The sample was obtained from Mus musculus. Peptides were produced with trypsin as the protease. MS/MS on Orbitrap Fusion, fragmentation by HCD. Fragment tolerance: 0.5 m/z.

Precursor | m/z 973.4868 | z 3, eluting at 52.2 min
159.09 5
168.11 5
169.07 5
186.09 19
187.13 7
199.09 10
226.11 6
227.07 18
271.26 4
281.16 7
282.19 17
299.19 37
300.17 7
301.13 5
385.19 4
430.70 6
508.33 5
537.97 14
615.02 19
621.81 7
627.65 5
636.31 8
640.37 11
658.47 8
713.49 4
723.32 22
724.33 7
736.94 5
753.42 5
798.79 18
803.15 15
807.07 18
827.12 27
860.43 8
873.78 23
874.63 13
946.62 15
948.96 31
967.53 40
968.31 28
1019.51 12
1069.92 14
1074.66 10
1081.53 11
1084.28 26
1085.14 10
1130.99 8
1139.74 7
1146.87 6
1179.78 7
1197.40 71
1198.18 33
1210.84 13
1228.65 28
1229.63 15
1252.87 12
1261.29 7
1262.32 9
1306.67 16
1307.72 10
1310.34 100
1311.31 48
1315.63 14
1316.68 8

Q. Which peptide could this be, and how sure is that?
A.
1. DANPTPTRDLPQPSLSPASLHSQGFER (near certain, 99%)

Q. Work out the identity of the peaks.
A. a2 159.09, b2-H2O 169.07, y3 2+ 226.11, b3 301.13, y7 2+ 430.70, y4 508.33, y11 2+ 615.02, y5 636.31, y12 2+ 658.47, y6 723.32, y6 M+1 724.33, b14-H2O 2+ 736.94, y15 2+ 807.07, y7 860.43, y24 3+ 873.78, precursor-H2O 3+ 967.53, b10 1081.53, y22 2+ 1210.84, y11 1228.65, y11 M+1 1229.63, y23 2+ 1261.29, b12 1306.67, b12 M+1 1307.72, y12 1315.63, y12 M+1 1316.68

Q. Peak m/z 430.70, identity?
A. At m/z 430.70: y7 2+, corresponding to the last 7 residues (HSQGFER), charge 2+.